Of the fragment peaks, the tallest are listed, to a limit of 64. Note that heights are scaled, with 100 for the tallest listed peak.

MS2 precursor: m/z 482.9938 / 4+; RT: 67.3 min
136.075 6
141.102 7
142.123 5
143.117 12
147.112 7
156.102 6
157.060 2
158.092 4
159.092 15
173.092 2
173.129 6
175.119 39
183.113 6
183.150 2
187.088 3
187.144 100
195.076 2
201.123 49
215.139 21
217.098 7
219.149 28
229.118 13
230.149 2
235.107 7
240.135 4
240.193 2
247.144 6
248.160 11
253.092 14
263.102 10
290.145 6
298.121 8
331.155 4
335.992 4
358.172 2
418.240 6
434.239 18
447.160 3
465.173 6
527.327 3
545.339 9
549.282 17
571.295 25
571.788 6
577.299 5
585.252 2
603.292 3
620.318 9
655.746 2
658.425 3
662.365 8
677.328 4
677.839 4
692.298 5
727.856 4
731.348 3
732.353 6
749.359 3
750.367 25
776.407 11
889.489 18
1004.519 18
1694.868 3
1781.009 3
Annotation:
y1 +R: 175.12
y2 +D: 290.15
y3 +K: 418.24
y4 +M: 549.28
y5 +I: 662.37
y6 +N: 776.41
y7 +L: 889.49
y8 +D: 1004.52
y9++ +H: 571.30
y11++ +PD: 677.33
y12++ +T: 727.86
b2 +VF: 247.14
y1-NH3: 158.09
a2: 219.15
internal PDHD: 465.17
internal PDHDLN: 692.30
Sequence: VFDITPDHDLNIMKDR
Confidence in the match: 99%
Mods: none
Monoisotopic mass: 1927.9462 Da
Precursor mass error: -0.1 ppm
Share of listed intensity explained: 31%
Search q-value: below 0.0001
From protein: UDP-N-acetylglucosamine 2-epimerase (non-hydrolyzing) (BG04_3438, A0A0B6AKQ8)
Protein positions: 54-69
Precursor neutral mass: 1927.946 Da

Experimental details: Taxonomy: Priestia megaterium NBRC 15308 = ATCC 14581. Sample conditions: strain: NBRC 15308 (ATCC 14581). Peptides were produced with trypsin as the protease. Analysis was carried out on Q Exactive.